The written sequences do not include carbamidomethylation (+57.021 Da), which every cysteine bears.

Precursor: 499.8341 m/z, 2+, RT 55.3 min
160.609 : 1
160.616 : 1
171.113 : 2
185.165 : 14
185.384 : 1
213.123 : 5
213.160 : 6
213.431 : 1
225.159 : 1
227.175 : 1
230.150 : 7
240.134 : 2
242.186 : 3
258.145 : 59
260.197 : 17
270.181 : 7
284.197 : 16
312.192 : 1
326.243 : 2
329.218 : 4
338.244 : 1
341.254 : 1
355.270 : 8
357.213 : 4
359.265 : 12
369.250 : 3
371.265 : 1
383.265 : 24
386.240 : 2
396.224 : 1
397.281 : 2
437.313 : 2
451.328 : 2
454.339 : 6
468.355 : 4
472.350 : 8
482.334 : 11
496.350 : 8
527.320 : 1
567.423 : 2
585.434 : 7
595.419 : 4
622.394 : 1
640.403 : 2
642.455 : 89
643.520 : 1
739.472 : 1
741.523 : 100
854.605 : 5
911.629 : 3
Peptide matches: {"SGIVGLLVLK": "secure, 99%"}
Modified residues: none
Theoretical neutral mass: 997.6536 Da
Matched intensity: 87%
Cleavages seen: 8 of 9
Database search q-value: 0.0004
Neutral mass: 997.654 Da
Residues the ladder does not order: L9-K10
Explained peaks: 260.197 is y2 | 359.265 is y3 | 472.350 is y4 | 585.434 is y5 | 642.455 is y6 | 741.523 is y7 | 371.265 is y7²⁺ | 854.605 is y8 | 911.629 is y9 | 258.145 is b3 | 357.213 is b4 | 527.320 is b6 | 640.403 is b7 | 739.472 is b8 | 242.186 is y2-H2O | 341.254 is y3-H2O | 454.339 is y4-H2O | 240.134 is b3-H2O | 396.224 is b5-H2O | 622.394 is b7-H2O | 230.150 is a3 | 329.218 is a4 | 171.113 is internal-GI | 185.165 is internal-IV-CO | 213.160 is internal-IV | 227.175 is internal-LL | 270.181 is internal-GIV | 284.197 is internal-GLL | 326.243 is internal-LLV | 383.265 is internal-IVGL

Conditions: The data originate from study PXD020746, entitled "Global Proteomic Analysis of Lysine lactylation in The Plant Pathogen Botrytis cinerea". Sample conditions: organism: Botrytis cinerea; strain: B05.10; material: mycelium; genotype: wild type; medium: YEPD; extract: anti-lactyllysine enriched tryptic peptides. The peptides come from proteins digested with trypsin. Mass spectrometer Q Exactive HF, fragmentation HCD.